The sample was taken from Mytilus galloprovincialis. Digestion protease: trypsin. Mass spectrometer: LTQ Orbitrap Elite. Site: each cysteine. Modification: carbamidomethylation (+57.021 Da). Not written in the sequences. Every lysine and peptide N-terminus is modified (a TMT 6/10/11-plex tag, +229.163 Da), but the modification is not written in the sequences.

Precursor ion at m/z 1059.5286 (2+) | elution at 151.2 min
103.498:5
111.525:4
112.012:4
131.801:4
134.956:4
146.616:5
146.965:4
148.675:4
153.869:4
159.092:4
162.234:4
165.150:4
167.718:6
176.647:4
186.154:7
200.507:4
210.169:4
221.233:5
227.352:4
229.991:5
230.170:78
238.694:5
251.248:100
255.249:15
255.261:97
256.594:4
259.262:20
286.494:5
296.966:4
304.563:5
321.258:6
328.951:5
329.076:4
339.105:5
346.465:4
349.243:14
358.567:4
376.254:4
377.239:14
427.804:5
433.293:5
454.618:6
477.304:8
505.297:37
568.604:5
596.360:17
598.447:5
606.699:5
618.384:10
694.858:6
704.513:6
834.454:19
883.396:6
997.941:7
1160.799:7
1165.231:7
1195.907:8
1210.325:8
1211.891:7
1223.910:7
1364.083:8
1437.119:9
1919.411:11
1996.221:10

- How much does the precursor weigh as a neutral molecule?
  M = (m/z − 1.00728) × 2 = 2117.043 Da.

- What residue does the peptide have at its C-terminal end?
  K (lysine).

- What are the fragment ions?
  m/z 433.29: y2 +GK
m/z 596.36: y3 +Y
m/z 377.24: b1 +F
m/z 505.30: b2 +Q
m/z 618.38: b3 +I
m/z 834.45: b5 +TD
m/z 349.24: a1
m/z 477.30: a2
m/z 159.09: immonium W
m/z 230.17: intact tag

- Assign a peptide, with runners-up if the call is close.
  {"FQITDWEEEDYGK": "99%"}

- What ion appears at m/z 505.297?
  The peak at m/z 505.297 is assigned to b2, which represents the first 2 residues (FQ), charge 1+.

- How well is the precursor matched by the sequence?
  The calculated m/z is 1059.5252, so the error is +3.2 ppm.

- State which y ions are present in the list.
  y2 and y3.